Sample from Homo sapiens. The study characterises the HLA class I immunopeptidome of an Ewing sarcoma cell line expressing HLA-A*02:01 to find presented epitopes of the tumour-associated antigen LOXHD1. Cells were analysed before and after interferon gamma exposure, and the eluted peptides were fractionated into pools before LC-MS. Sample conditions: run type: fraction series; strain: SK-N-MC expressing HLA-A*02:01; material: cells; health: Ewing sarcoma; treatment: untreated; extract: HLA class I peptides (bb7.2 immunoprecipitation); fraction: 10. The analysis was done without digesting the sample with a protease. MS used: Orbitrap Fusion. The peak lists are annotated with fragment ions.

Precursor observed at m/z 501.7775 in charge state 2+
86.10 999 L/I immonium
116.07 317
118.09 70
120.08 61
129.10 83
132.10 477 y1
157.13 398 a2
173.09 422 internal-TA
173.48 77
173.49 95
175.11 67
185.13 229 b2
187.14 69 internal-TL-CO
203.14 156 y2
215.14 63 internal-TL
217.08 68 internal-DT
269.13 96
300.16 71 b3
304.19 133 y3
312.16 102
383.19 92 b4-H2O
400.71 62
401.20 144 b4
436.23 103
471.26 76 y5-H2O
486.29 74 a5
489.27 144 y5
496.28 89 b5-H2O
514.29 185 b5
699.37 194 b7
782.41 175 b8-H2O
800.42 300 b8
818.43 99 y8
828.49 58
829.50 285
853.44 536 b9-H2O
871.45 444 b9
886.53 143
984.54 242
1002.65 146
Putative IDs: {"ALDTLGQTAL": 0.99}
PTMs: none; Molecular formula: C43H75N11O16; Theoretical neutral mass: 1001.5393 Da; Precursor error: +1.1 ppm; Intensity explained: 74%; Species: Homo sapiens; Observed mass: 1001.540 Da